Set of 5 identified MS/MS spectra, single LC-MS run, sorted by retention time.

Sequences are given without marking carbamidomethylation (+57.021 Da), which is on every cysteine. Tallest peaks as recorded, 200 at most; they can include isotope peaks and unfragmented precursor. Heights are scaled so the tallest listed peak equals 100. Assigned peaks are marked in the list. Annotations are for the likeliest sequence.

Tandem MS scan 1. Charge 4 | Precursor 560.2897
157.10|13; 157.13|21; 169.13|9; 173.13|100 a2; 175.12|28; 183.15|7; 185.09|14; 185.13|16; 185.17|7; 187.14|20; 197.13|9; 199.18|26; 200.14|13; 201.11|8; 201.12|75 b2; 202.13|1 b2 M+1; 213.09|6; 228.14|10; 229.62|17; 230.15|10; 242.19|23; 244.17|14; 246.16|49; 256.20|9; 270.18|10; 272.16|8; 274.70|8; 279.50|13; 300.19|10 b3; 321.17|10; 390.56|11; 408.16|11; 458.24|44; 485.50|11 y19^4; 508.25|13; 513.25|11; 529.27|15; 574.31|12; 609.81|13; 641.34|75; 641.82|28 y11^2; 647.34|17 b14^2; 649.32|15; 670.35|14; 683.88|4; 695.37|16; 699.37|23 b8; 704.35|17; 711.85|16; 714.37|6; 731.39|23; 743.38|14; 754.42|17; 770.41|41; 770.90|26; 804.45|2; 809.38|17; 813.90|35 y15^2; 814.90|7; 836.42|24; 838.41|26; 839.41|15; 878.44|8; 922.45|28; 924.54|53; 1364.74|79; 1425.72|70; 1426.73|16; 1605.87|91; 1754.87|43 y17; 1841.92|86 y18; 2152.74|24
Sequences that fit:
1) SIVPSGASTGVHEALELRDGDK, good

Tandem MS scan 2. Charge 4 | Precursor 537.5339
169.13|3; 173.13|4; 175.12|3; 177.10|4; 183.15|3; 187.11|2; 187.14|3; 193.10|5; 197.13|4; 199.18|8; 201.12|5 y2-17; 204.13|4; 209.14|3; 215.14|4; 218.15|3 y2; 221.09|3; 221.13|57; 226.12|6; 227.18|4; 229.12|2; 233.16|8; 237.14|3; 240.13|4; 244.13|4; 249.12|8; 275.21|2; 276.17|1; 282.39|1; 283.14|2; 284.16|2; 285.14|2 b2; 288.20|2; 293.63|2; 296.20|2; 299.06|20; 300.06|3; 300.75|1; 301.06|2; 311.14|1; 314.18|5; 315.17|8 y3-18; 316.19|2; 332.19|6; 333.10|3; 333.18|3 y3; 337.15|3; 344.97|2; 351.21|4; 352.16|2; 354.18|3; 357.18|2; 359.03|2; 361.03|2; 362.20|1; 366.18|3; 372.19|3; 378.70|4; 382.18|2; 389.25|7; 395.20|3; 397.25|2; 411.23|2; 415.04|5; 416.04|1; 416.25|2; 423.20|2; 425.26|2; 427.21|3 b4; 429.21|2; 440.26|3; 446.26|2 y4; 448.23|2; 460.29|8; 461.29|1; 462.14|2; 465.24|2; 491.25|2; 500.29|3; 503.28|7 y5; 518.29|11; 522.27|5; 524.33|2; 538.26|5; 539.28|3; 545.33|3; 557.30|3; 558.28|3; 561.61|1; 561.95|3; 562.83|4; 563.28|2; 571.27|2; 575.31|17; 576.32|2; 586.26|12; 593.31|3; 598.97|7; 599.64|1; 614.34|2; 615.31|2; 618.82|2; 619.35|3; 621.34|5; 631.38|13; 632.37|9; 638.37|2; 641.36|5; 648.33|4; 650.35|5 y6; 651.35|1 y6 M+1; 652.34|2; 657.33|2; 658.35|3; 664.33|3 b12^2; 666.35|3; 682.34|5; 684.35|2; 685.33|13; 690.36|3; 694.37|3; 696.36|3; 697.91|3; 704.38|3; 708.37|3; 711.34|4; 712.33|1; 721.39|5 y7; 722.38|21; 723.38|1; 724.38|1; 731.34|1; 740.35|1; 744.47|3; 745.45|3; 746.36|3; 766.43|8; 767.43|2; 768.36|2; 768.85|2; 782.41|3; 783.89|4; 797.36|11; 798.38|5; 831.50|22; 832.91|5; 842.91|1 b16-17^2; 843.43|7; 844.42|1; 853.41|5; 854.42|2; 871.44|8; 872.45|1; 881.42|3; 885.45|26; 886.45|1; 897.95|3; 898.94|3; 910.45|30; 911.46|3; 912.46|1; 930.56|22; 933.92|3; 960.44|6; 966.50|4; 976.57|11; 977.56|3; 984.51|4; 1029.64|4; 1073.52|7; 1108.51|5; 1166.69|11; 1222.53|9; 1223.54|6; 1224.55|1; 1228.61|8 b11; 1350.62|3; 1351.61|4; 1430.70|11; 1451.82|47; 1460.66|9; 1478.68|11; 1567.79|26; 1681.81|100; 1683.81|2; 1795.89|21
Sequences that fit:
1) HFAALSTNEKEVVAFGIDAK, good

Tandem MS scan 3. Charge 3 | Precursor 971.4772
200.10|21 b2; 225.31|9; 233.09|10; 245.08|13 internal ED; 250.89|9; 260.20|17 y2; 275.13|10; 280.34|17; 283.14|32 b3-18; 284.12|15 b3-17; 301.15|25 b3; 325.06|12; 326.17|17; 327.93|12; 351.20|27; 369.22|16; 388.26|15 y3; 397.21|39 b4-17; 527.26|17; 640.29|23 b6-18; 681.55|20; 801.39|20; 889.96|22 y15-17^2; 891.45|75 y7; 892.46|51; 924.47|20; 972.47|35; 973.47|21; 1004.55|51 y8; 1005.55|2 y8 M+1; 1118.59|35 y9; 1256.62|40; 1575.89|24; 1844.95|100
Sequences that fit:
1) QATIEDIQAM[Oxidation]QNANLHNLPENYQLK, good

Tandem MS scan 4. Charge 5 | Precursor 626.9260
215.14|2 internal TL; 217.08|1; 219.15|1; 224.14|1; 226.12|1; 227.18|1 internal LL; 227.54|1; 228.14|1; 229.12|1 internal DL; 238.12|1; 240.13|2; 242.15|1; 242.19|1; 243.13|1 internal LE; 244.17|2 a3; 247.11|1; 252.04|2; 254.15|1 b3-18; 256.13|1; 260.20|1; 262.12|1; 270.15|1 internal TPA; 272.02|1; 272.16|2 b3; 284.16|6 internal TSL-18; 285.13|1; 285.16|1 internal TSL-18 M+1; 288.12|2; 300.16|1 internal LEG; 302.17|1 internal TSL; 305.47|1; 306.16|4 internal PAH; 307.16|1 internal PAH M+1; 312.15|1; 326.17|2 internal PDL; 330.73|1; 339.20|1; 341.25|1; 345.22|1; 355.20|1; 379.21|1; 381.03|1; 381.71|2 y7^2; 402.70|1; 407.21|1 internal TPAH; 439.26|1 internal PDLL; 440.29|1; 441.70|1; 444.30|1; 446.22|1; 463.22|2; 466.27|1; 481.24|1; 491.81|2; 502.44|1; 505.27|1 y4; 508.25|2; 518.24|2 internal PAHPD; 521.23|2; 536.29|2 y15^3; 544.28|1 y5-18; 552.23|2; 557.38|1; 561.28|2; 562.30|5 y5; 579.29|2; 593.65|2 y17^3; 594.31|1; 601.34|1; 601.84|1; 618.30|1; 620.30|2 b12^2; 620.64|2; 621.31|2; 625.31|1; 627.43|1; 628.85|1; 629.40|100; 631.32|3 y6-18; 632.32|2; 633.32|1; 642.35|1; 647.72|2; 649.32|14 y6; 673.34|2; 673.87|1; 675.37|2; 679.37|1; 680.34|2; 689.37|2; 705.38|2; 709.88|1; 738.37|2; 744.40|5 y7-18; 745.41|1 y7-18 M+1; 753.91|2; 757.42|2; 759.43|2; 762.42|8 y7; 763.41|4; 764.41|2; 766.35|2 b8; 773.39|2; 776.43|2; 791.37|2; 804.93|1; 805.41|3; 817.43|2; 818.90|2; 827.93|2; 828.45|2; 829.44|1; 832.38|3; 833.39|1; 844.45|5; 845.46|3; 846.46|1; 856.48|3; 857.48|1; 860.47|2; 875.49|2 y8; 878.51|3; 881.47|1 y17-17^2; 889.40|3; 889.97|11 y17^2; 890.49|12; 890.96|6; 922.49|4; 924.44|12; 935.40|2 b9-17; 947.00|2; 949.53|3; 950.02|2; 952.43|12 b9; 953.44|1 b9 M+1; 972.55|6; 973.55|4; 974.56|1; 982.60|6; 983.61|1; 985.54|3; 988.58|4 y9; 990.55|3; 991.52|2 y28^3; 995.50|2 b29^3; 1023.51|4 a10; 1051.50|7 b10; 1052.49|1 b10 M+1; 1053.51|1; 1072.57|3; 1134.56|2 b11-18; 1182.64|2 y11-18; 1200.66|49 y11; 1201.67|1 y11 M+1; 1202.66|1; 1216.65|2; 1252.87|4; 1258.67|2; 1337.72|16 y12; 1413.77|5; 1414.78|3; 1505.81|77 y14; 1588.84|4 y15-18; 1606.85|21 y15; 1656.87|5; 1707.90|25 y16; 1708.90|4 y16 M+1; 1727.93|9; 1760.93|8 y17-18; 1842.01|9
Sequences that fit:
1) GTLEGHNGWVTSLATTPAHPDLLLSGSRDK, firm

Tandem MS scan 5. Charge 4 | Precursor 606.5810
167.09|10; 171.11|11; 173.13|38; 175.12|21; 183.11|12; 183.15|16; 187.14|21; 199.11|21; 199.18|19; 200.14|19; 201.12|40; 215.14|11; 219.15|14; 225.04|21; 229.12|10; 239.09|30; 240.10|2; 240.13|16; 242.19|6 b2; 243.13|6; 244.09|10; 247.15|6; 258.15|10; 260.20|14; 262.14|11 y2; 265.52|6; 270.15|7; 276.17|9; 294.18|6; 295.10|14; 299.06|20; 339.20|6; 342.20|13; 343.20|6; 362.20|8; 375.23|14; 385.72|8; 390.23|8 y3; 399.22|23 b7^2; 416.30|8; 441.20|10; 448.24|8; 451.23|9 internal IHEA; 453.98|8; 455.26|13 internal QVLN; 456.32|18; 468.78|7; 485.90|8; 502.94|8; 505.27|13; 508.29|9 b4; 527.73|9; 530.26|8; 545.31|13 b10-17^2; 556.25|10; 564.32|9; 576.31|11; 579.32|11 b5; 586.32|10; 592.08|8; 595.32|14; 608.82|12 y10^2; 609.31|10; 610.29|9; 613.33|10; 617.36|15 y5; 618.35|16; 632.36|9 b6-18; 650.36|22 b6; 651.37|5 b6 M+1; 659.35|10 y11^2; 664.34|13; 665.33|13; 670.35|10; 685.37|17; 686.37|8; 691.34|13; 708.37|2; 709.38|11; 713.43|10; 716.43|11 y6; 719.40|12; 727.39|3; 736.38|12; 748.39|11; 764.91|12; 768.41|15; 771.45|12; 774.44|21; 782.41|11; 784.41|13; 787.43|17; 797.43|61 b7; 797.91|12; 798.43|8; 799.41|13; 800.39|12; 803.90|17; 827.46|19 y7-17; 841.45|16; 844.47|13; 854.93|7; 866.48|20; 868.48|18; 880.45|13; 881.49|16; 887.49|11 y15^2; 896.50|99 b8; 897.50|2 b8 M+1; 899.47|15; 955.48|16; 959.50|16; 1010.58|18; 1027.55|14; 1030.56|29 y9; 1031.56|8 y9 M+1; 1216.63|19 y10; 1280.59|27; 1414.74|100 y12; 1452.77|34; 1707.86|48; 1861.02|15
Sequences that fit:
1) KIHEAAFVLPTWADQVLNKKD, firm

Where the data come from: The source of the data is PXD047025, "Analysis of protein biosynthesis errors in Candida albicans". The biological material was derived from Candida albicans. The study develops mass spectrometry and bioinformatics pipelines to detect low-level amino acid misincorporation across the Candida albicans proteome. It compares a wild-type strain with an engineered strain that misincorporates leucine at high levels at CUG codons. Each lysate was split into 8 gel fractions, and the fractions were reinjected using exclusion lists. Recorded for this sample: strain: T0; genotype: wild type; material: cells; medium: YPD; time: exponential phase (OD 1.0-1.5). The protease here was trypsin. MS instrument: Q Exactive.